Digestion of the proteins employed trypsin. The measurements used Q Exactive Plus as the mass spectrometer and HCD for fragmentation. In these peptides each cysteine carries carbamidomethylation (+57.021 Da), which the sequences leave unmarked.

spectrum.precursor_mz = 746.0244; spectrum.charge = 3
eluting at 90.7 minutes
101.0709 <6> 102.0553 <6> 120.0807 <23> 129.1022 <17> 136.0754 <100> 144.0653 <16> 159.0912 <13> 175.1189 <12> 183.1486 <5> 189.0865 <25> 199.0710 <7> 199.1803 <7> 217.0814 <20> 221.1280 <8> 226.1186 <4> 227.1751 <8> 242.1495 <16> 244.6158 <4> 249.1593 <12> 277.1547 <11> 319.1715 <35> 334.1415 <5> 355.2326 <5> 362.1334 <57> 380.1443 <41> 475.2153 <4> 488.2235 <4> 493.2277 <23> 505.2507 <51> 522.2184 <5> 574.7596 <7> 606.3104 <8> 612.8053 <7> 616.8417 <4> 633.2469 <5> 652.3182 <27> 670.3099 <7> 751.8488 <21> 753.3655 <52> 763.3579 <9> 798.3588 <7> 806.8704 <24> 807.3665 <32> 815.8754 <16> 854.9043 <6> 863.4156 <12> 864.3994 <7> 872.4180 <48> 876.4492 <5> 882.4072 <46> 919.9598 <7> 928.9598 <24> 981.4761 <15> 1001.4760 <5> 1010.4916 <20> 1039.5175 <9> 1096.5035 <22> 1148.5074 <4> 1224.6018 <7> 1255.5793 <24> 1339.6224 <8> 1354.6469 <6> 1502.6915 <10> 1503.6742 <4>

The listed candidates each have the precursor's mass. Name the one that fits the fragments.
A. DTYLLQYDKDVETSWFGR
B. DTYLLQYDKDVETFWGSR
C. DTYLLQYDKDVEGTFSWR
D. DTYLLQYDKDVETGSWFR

B, i.e. DTYLLQYDKDVETFWGSR. A count of matched b and y ions gives 22 for A, 24 for B, 21 for C and 22 for D.

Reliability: firm, 99%
Peaks accounted for: 101.0709 -> imm(Q); 102.0553 -> imm(E); 120.0807 -> imm(F); 136.0754 -> imm(Y); 159.0912 -> imm(W); 175.1189 -> y1; 189.0865 -> a2; 199.0710 -> b2-H2O; 199.1803 -> internal LL-CO; 217.0814 -> b2; 227.1751 -> internal LL; 242.1495 -> internal LQ; 244.6158 -> y4-NH3++; 249.1593 -> internal YL-CO; 277.1547 -> internal YL; 319.1715 -> y3; 355.2326 -> internal LLQ; 362.1334 -> b3-H2O; 380.1443 -> b3; 475.2153 -> b4-H2O; 488.2235 -> y4-NH3; 493.2277 -> b4; 505.2507 -> y4; 522.2184 -> internal YDKD; 606.3104 -> b5; 612.8053 -> y10++; 652.3182 -> y5; 670.3099 -> y11++; 751.8488 -> y12++; 753.3655 -> y6; 806.8704 -> y13-H2O++; 807.3665 -> y13-NH3++; 815.8754 -> y13++; 863.4156 -> y14-H2O++; 864.3994 -> y7-H2O; 872.4180 -> y14++; 882.4072 -> y7; 919.9598 -> y15-H2O++; 928.9598 -> y15++; 981.4761 -> y8; 1010.4916 -> y16++; 1096.5035 -> y9; 1224.6018 -> y10; 1255.5793 -> b10; 1339.6224 -> y11; 1354.6469 -> b11; 1502.6915 -> y12